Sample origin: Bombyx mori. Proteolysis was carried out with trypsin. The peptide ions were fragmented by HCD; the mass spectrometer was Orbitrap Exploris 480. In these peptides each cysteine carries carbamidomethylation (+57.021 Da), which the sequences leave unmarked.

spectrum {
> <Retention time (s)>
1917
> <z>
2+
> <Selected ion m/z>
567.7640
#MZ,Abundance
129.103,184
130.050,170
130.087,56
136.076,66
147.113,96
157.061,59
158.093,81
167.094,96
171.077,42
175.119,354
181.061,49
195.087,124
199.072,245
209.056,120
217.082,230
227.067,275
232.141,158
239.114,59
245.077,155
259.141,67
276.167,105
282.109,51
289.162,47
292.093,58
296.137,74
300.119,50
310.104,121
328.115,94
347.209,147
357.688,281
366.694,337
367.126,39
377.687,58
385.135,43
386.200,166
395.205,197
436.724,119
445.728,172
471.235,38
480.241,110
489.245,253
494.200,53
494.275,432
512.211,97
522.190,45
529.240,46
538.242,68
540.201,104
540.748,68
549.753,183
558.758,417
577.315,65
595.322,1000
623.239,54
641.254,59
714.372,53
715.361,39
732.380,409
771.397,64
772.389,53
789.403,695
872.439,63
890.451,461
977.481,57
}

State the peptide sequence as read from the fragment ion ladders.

The precursor at m/z 567.7640 with charge 2+ has a neutral mass of 1133.513 Da.

y ladder, starting at 19.018 for water plus a proton, read from the C-terminus:
y1 175.119: +156.101 = R
y2 276.167: +101.048 = T
y3 347.209: +71.042 = A
y4 494.275: +147.066 = F
y5 595.322: +101.047 = T
y6 732.380: +137.058 = H
y7 789.403: +57.023 = G
y8 890.451: +101.048 = T
y9 977.481: +87.030 = S
Step from the last y ion to MH+: 157.04 = D with the terminal +42.01

Here is the b series, read from the N-terminus and starting from a proton (1.007):
b2 245.077: +244.070 = a mass that would fit D + E, or M(+15.99) + P
b 540.201: +295.124 = a gap (residues unknown)
b 641.254: +101.053 = T

This spectrum was matched to (ac)-DSTGHTFATR, which has a computed mass of 1133.510 Da.

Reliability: good, 90%
Fragment annotation: 595.32 -> y5; 789.40 -> y7; 890.45 -> y8; 494.28 -> y4; 558.76 -> precursor-H2O++; 732.38 -> y6; 175.12 -> y1; 366.69 -> y6++; 357.69 -> y6-H2O++; 227.07 -> b2-H2O; 489.25 -> y9++; 217.08 -> a2; 395.21 -> y7++; 445.73 -> y8++; 130.05 -> a1; 386.20 -> y7-H2O++; 245.08 -> b2; 347.21 -> y3; 195.09 -> internal-GH; 436.72 -> y8-H2O++; 480.24 -> y9-H2O++; 276.17 -> y2; 540.20 -> b5; 512.21 -> a5; 167.09 -> internal-GH-CO; 328.12 -> b3-H2O; 158.09 -> y1-NH3; 296.14 -> internal-TGH; 259.14 -> y2-NH3; 577.32 -> y5-H2O; 771.40 -> y7-H2O; 872.44 -> y8-H2O; 239.11 -> internal-HT; 641.25 -> b6; 977.48 -> y9; 623.24 -> b6-H2O; 714.37 -> y6-H2O; 289.16 -> y5-H2O++; 522.19 -> b5-H2O; 385.14 -> b4-H2O